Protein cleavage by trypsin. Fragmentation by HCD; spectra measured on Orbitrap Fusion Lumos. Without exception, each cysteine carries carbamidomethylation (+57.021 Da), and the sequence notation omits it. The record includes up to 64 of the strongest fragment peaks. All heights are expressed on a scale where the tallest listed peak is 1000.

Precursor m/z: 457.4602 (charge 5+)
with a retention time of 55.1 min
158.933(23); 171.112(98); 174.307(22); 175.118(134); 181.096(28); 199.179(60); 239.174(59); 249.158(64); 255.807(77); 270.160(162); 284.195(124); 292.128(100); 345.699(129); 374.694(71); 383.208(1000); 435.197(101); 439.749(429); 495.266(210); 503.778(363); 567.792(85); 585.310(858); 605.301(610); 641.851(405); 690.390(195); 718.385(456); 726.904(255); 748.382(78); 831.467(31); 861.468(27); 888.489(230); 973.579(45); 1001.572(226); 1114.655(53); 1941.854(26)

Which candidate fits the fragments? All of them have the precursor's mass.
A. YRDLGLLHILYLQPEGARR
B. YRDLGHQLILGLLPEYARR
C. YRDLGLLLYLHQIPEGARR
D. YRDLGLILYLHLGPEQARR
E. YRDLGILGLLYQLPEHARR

Option: E; peptide: YRDLGILGLLYQLPEHARR. How many b and y ions does each candidate match? 6 for A, 4 for B, 6 for C, 6 for D and 16 for E.

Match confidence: firm, 99%
Assignments:
m/z 171.11: int(LG)
m/z 175.12: y1
m/z 255.81: y6^3
m/z 270.16: y4^2
m/z 284.20: int(LGI)
m/z 292.13: int(YQ)
m/z 374.69: y6-NH3^2
m/z 383.21: y6^2
m/z 435.20: b3
m/z 439.75: y7^2
m/z 495.27: y8-NH3^2
m/z 503.78: y8^2
m/z 585.31: y9^2
m/z 605.30: b5
m/z 641.85: y10^2
m/z 690.39: a6
m/z 718.39: b6
m/z 726.90: y12^2
m/z 748.38: y6-NH3
m/z 831.47: b7
m/z 861.47: y7-NH3
m/z 888.49: b8
m/z 973.58: a9
m/z 1001.57: b9
m/z 1114.66: b10